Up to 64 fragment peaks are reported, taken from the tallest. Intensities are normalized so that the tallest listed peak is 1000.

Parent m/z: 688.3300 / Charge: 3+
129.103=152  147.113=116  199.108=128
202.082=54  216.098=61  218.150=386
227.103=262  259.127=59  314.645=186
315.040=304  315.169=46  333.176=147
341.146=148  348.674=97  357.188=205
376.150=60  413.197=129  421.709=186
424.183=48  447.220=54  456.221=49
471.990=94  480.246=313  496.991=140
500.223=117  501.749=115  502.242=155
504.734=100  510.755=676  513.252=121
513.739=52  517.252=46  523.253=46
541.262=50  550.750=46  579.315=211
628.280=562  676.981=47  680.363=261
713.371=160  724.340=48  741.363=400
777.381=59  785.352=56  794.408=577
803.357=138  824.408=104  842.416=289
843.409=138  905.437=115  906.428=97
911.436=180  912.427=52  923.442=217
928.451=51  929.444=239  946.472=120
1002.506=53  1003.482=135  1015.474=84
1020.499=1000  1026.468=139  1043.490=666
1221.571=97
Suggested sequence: DAAKNQVAMNPQ(deam)NTVFDAK [moderate]; else DAAKNQVAMNPQN(deam)TVFDAK [very weak]
Too few site-determining ions to place the modification firmly.
Organism: Homo sapiens | Precursor neutral mass: 2061.968 Da
Fragment annotation for the leading candidate:
  129.10 y1-H2O+
  147.11 y1+
  199.11 internal-PQ(deam)-CO
  216.10 internal-NT
  218.15 y2+
  227.10 internal-PQ(deam)
  315.17 y3-H2O+
  333.18 y3+
  341.15 internal-NPQ(deam)
  456.22 b9-H2O++
  480.25 y4+
  501.75 y9-H2O++
  502.24 y9-NH3++
  510.76 y9++
  513.25 b10-H2O++
  513.74 b10-NH3++
  541.26 internal-PQ(deam)NTV
  579.32 y5+
  680.36 y6+
  777.38 y7-NH3+
  794.41 y7+
  905.44 y8-H2O+
  906.43 y8-NH3+
  911.44 b9-H2O+
  912.43 b9-NH3+
  923.44 y8+
  929.44 b9+
  1003.48 y9-NH3+
  1020.50 y9+
  1026.47 b10-NH3+
  1043.49 b10+

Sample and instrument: The origin of the sample is Homo sapiens. The fragments were produced by HCD.